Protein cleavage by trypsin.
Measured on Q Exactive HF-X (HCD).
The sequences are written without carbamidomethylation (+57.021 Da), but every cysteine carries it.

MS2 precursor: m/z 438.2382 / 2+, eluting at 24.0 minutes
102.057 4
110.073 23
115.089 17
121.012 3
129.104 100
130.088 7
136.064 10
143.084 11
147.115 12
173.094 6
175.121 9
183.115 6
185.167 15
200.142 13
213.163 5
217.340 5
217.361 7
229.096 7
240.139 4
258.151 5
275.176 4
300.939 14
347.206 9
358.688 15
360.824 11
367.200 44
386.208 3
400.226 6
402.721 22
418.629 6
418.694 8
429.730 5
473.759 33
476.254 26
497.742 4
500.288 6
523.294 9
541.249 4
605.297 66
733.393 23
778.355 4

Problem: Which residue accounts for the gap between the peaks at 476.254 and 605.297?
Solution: Spacing 129.043 -> glutamate (E), residue mass 129.043.

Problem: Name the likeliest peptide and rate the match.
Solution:
#1 AAKEEATR, secure

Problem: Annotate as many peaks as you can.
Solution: 175.121 [y(1)] | 347.206 [y(3)] | 476.254 [y(4)] | 605.297 [y(5)] | 733.393 [y(6)] | 367.200 [y(6)^2+] | 402.721 [y(7)^2+] | 143.084 [b(2)] | 400.226 [b(4)] | 358.688 [y(6)-17^2+] | 115.089 [a(2)] | 429.730 [precursor-17^2+] | 173.094 [internal AT] | 200.142 [internal AK] | 240.139 [internal KE-18] | 258.151 [internal KE] | 102.057 [Imm-E]

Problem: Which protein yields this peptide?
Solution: ATP synthase subunit b (atpF, A0A2X0QP91, Brochothrix thermosphacta), residues 105 to 112.

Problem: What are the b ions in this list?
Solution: b2 and b4.

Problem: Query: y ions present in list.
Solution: y1, y3, y4, y5, y6 and y7.